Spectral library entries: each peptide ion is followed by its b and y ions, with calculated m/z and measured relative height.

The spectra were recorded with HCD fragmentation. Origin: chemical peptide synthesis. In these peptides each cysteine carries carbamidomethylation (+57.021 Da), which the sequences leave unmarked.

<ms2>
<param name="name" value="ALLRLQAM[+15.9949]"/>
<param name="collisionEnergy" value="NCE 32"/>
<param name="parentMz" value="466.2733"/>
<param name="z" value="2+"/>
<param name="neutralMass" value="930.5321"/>
<Mz>166.0532 185.1284 237.0903 298.2125 348.2318 383.7503 430.7548 454.3136 567.3977 634.3341 695.4563 747.4182 766.4934 860.5023</Mz>
<rel>100.00 27.00 38.99 2.00 2.00 2.00 2.00 22.00 11.00 18.99 60.99 68.99 41.99 5.00</rel>
<assignment>"y1" "b2" "y2" "b3" "b6++" "b7++" "y7++" "b4" "b5" "y5" "b6" "y6" "b7" "y7"</assignment>
</ms2>

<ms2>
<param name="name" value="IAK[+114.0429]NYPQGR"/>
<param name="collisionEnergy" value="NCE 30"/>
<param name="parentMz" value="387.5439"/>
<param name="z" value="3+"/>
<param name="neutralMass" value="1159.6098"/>
<Mz>175.1190 185.1284 229.1295 232.1404 360.1990 427.2664 457.2518 488.7516 541.3093 620.3151 704.3726 734.3580</Mz>
<rel>7.00 7.00 20.00 13.00 28.00 4.00 100.00 1.00 4.00 10.00 4.00 14.00</rel>
<assignment>"y1" "b2" "y4++" "y2" "y3" "b3" "y4" "y7++" "b4" "y5" "b5" "y6"</assignment>
</ms2>

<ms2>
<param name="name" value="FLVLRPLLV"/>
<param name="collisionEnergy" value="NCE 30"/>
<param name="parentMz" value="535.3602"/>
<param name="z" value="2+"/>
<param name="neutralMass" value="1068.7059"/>
<Mz>118.0863 261.1598 360.2282 476.8208 597.4083 710.4923 809.5607 839.5502 922.6448 952.6342</Mz>
<rel>14.00 37.01 9.00 8.00 12.00 34.01 100.00 15.00 8.00 10.00</rel>
<assignment>"y1" "b2" "b3" "b8++" "y5" "y6" "y7" "b7" "y8" "b8"</assignment>
</ms2>

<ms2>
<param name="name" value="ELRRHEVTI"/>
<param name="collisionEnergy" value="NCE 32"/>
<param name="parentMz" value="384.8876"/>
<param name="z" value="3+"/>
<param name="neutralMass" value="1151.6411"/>
<Mz>132.1019 233.1496 278.1717 346.7012 399.2350 411.2225 460.7567 461.2606 511.2805 555.3362</Mz>
<rel>18.99 9.00 4.00 27.00 1.00 100.00 21.00 9.00 12.00 8.00</rel>
<assignment>"y1" "y2" "b4++" "b5++" "b3" "b6++" "b7++" "y4" "b8++" "b4"</assignment>
</ms2>

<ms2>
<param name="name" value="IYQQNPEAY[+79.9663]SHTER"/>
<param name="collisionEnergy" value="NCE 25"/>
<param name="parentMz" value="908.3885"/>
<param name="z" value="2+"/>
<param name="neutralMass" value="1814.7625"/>
<Mz>277.1547 405.2133 533.2719 585.2348 629.3002 647.3148 770.3148 851.8465 872.3298 943.3669 1169.4623 1283.5052 1411.5638</Mz>
<rel>13.00 16.00 6.00 7.00 16.00 25.00 18.99 16.00 14.00 13.00 100.00 30.00 6.00</rel>
<assignment>"b2" "b3" "b4" "y9++" "y5" "b5" "y12++" "y13++" "y6" "y7" "y9" "y10" "y11"</assignment>
</ms2>

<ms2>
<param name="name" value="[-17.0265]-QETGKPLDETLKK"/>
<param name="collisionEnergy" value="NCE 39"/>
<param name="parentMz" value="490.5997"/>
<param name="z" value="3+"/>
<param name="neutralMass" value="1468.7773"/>
<Mz>147.1128 241.0819 245.1734 275.2078 342.1296 388.2918 399.1510 472.2766 489.3395 491.2298 527.2460 536.3240 564.8348 615.3586 618.3821 624.2988 733.4091 737.3828 846.4931 852.4098 943.5459</Mz>
<rel>42.99 49.00 6.00 71.00 17.00 28.00 4.00 66.02 47.00 3.00 11.00 10.00 5.00 10.00 30.00 30.00 56.98 5.00 28.00 12.00 100.00</rel>
<assignment>"y1" "b2" "y4++" "y2" "b3" "y3" "b4" "y8++" "y4" "b9++" "b5" "y9++" "y10++" "y11++" "y5" "b6" "y6" "b7" "y7" "b8" "y8"</assignment>
</ms2>

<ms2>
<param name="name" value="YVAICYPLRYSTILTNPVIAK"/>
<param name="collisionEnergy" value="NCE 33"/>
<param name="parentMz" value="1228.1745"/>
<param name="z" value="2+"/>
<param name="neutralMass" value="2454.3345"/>
<Mz>147.1128 218.1499 263.1390 331.2340 334.1761 447.2602 527.3552 607.2908 641.3981 744.3712 1299.6554 1487.7351 1600.8192 1685.9949 1713.9033 1928.9939</Mz>
<rel>26.66 66.65 50.00 70.02 86.67 20.00 100.00 13.33 20.00 20.00 13.33 23.33 56.69 33.33 30.00 66.65</rel>
<assignment>"y1" "y2" "b2" "y3" "b3" "b4" "y5" "b5" "y6" "b12++" "b10" "b12" "b13" "y15" "b14" "b16"</assignment>
</ms2>

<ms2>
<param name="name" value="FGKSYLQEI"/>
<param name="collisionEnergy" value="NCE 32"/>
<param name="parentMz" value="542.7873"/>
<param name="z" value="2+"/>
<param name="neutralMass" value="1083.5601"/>
<Mz>132.1019 205.0972 261.1445 333.1921 348.6894 389.2031 412.7187 420.2242 477.2400 583.2875 696.3715 824.4301 880.4775 937.4989 953.4727</Mz>
<rel>100.00 11.32 15.10 24.52 13.21 7.55 16.98 20.75 5.66 47.17 100.00 49.05 3.78 13.21 22.64</rel>
<assignment>"y1" "b2" "y2" "b3" "b6++" "y3" "b7++" "b4" "b8++" "b5" "b6" "b7" "y7" "y8" "b8"</assignment>
</ms2>

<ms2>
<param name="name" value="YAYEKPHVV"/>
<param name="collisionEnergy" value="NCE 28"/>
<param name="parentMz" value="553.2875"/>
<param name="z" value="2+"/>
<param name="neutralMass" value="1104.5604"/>
<Mz>118.0863 217.1547 235.1077 354.2136 398.1711 436.2372 445.2138 451.2664 471.7558 494.7480 527.2136 579.3613 655.3086 708.4039 871.4672 889.4203 942.5043 988.4887</Mz>
<rel>1.00 18.99 77.98 6.00 13.00 62.99 21.00 40.99 41.99 21.00 8.00 28.00 18.99 32.01 100.00 27.00 32.01 3.00</rel>
<assignment>"y1" "y2" "b2" "y3" "b3" "y7++" "b7++" "y4" "y8++" "b8++" "b4" "y5" "b5" "y6" "y7" "b7" "y8" "b8"</assignment>
</ms2>